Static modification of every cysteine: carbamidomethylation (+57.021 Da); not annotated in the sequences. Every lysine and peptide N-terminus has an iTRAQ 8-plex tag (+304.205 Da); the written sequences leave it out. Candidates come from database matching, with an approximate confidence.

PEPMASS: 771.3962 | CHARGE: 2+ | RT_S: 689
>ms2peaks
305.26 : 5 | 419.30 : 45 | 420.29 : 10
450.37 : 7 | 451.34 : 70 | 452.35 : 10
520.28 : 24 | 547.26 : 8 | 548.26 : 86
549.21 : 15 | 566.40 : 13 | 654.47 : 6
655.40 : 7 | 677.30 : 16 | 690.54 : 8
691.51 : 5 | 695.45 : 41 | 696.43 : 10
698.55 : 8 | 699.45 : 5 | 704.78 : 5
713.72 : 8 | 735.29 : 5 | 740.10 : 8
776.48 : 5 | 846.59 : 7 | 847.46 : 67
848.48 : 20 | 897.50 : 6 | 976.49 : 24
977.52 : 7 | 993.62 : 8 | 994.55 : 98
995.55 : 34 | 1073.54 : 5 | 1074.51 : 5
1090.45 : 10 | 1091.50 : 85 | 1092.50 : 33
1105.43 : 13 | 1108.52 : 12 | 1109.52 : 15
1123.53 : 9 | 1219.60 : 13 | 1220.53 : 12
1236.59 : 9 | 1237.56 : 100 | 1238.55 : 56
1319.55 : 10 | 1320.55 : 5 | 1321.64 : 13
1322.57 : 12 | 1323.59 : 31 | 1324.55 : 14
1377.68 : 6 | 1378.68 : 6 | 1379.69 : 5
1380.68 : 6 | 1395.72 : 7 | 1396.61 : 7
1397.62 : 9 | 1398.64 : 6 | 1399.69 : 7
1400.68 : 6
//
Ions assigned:
- 451.34: y1
- 566.40: y2
- 695.45: y3
- 897.50: y5
- 994.55: y6
- 1123.53: y7
- 419.30: b1
- 548.26: b2
- 847.46: b5
- 976.49: b6
- 1091.50: b7
- 1073.54: b7-H2O
- 520.28: a2
- 420.29: b1 13C
- 452.35: y1 13C
- 549.21: b2 13C
- 696.43: y3 13C
- 848.48: b5 13C
- 995.55: y6 13C
- 1092.50: b7 13C
What it could be:
- NEPSDEDK	high, 99%
Modified residues: only the fixed ones | Formula: C50[13C]14H104N16[15N]2O25 | Theoretical neutral mass: 1540.7830 Da | Error: -3.4 ppm | Matched intensity: 57% | Neutral mass: 1540.778 Da

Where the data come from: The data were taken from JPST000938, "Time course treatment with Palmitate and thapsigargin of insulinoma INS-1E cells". The specimen is from Rattus rattus. The sample: material: INS-1E insulinoma cells; strain: INS-1E. Proteins were cut into peptides with trypsin. Mass spectrometer: LTQ Orbitrap Velos. Fragmentation method: CID. Fragments were measured at unit resolution, so match them within 0.5 m/z.